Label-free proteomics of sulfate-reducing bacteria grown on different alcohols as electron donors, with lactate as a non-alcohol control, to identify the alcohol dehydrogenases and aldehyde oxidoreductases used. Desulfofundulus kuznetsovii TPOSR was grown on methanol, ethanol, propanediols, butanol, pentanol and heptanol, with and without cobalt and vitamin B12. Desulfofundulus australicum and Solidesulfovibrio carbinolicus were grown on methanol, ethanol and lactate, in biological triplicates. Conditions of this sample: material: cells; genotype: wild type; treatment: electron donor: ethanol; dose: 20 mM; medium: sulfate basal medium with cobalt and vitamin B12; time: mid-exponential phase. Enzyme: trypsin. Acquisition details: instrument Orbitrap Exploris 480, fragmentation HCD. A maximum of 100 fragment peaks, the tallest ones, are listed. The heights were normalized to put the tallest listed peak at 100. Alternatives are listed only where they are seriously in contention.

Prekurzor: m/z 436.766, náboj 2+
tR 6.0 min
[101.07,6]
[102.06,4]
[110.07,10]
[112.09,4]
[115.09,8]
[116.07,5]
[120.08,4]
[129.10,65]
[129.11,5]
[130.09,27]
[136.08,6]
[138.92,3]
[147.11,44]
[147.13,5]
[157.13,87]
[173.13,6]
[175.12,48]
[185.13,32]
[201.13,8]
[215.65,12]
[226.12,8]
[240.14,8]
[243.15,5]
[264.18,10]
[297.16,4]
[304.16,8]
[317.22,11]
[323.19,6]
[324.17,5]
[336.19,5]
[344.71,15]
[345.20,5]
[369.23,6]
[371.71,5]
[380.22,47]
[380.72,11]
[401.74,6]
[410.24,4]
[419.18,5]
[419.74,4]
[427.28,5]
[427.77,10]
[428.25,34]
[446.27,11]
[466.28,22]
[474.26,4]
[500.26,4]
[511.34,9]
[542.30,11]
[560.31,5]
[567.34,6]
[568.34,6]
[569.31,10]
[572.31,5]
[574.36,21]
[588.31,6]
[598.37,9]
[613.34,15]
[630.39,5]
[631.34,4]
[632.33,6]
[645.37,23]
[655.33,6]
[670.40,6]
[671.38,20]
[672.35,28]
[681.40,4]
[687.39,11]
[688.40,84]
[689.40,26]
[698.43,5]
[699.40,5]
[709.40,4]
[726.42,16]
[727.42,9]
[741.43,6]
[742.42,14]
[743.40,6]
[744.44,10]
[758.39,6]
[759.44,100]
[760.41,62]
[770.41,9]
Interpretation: LANKEGLK (0.99)
Elemental formula: C38H69N11O12
Calculated monoisotopic mass: 871.5127 Da
Bond coverage: 7 of 7
Neutral mass: 871.517 Da
Residues the ladder does not order: none
Peak labels:
759.44	y7
157.13	a2
688.40	y6
129.10	y1-H2O
380.22	y7²⁺
147.11	y1
428.25	precursor-NH3²⁺
185.13	b2
130.09	y1-NH3
574.36	y5
671.38	y6-NH3
726.42	b7
344.71	y6²⁺
613.34	b6
742.42	y7-NH3
317.22	y3
446.27	y4
427.77	precursor-H2O²⁺
670.40	y6-H2O
741.43	y7-H2O
427.28	b4
336.19	y6-NH3²⁺
371.71	y7-NH3²⁺
709.40	b7-NH3
102.06	Imm-E
410.24	b4-NH3